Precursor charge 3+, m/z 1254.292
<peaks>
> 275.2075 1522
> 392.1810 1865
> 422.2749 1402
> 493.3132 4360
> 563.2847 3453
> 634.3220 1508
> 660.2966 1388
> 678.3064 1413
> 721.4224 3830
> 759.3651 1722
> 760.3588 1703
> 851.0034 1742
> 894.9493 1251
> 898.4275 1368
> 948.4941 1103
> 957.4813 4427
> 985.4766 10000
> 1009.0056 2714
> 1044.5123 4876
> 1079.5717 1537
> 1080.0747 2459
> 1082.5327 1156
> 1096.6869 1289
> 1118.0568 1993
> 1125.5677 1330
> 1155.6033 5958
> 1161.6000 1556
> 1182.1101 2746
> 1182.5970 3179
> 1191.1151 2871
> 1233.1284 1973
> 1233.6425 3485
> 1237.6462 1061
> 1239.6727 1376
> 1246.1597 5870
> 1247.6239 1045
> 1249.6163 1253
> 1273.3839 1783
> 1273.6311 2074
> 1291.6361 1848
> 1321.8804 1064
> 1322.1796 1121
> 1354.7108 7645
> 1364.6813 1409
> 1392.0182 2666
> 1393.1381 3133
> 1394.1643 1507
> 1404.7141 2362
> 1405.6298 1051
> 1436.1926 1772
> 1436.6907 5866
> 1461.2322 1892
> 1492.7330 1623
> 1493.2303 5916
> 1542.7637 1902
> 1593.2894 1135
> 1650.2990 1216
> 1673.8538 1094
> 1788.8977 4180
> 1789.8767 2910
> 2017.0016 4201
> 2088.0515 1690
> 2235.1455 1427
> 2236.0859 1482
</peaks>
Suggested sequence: DLYANTVLSGGTTM[Oxidation]YPGIADRMQKEITALAPSTMK (confidence 30%) / DLYANTVLSGGTTM[Oxidation]YPGLADRMQKEITALAPSTMK (confidence 30%)
The I/L forms fit the peaks equally well.
Measured neutral mass: 3759.854 Da
Peaks accounted for for the first candidate: 392.18 b3 | 563.28 y5 | 634.32 y6 | 660.30 b6-H2O | 678.31 b6 | 759.37 b7-H2O | 760.36 b7-NH3 | 1079.57 y20 2+ | 1080.07 y20 2+ iso1 | 1161.60 y11 | 1291.64 b24-H2O 2+ | 1436.19 y27 2+ | 1436.69 y27 2+ iso1 | 1492.73 y28 2+
Likely also present: THLTELQRFLDTAFDLDAFKK (2+), giving 275.21 y2 | 422.27 y3 | 493.31 y4 | 721.42 y6 | 1155.60 y10 | 1239.67 b10 | 1354.71 b11 | 1673.85 b14 | 1788.90 b15 | 2017.00 b17

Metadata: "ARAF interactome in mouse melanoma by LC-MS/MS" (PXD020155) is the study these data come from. The sample originates from Mus musculus. Protease: trypsin. Recorded with HCD fragmentation (instrument: Q Exactive HF-X).